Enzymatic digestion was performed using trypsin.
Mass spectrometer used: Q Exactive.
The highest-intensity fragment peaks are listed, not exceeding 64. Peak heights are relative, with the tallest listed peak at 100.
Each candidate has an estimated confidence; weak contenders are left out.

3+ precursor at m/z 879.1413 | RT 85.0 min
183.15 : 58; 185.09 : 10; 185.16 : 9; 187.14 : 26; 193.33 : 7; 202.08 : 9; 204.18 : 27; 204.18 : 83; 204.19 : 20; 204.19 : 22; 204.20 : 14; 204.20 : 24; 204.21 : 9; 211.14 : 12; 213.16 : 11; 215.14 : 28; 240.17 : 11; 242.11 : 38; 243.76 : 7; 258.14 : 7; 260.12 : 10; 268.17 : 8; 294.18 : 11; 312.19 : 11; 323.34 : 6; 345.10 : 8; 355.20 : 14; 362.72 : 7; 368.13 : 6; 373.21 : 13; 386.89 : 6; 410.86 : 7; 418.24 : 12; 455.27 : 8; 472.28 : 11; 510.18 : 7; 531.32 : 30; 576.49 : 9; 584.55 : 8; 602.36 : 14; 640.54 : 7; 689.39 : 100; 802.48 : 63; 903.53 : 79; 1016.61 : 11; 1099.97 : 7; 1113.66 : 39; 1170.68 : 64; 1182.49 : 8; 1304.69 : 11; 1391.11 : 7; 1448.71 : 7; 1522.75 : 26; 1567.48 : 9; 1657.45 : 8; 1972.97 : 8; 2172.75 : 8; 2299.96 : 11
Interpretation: ASTLVIAEHDNNSLGPITLSAITAAR - fairly confident
Mass error: +1.7 ppm
Bonds covered: 12 of 25
Observed mass: 2634.402 Da
Cleavage: one end was not made by the enzyme
Identified fragments:
- y(7), 689.39
- y(9), 903.53
- y(12), 1170.68
- y(8), 802.48
- internal-PI-CO, 183.15
- y(11), 1113.66
- b(3)-H2O, 242.11
- y(5), 531.32
- internal-TL, 215.14
- internal-TL-CO, 187.14
- b(15), 1522.75
- b(4)-H2O, 355.20
- y(6), 602.36
- b(4), 373.21
- y(4), 418.24
- internal-PI, 211.14
- y(10), 1016.61
- internal-LV, 213.16
- internal-PIT, 312.19
- internal-PIT-H2O, 294.18
- b(5), 472.28
- b(3), 260.12
- internal-LV-CO, 185.16
- internal-NS, 202.08
- internal-LGP, 268.17
- b(14)-NH3, 1448.71
- internal-SLG, 258.14